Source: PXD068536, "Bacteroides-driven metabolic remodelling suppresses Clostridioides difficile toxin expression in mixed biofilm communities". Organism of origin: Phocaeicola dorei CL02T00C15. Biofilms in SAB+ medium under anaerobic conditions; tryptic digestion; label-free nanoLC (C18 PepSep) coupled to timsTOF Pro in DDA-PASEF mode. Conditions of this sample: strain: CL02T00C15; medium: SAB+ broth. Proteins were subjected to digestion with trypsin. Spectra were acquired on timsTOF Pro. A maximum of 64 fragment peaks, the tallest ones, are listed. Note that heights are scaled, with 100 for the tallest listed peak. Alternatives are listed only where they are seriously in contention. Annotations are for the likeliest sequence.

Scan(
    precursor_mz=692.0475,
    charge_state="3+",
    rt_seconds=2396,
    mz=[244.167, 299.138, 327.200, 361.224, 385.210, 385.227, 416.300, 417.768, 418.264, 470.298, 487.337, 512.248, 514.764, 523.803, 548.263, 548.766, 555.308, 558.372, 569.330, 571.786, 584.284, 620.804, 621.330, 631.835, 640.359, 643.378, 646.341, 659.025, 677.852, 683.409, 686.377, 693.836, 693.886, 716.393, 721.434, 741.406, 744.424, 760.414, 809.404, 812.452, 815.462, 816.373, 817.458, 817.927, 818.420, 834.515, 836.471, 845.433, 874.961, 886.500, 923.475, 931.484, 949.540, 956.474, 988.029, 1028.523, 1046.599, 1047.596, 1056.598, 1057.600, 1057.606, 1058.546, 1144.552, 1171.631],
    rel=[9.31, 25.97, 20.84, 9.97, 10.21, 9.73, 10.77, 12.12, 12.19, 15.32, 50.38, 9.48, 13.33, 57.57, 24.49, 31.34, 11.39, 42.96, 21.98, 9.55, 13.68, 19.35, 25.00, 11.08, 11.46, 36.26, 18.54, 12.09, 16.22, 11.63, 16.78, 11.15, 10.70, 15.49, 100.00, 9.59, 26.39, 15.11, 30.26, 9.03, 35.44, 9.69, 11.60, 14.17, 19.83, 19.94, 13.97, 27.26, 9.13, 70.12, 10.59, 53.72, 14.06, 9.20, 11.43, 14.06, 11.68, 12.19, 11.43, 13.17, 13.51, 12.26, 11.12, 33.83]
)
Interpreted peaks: 416.30 is y3, 487.34 is y4, 244.17 is y4^2, 558.37 is y5, 721.43 is y6, 361.22 is y6^2, 834.52 is y7, 417.77 is y7^2, 949.54 is y8, 1046.60 is y9, 523.80 is y9^2, 631.84 is y11^2, 760.41 is y13^2, 817.93 is y14^2, 931.48 is y16^2, 621.33 is y16^3, 988.03 is y17^2, 659.03 is y17^3, 327.20 is b3, 555.31 is b5, 683.41 is b6, 812.45 is b7, 1028.52 is b9, 514.76 is b9^2, 620.80 is b11^2, 809.40 is y14-17^2, 686.38 is p-17^3, 1047.60 is y9 iso1
Likeliest peptide: VINLDKESEPDIYAAIKR
Certainty: very high
Could also be: none
Monoisotopic mass: 2073.1106 Da | Precursor error: +4.8 ppm | Intensity explained: 50% | Backbone bonds with an ion: 14 of 17 | Organism: Phocaeicola dorei | Observed mass: 2073.121 Da | Residues whose order the peaks leave open: S8-E9, I16-R18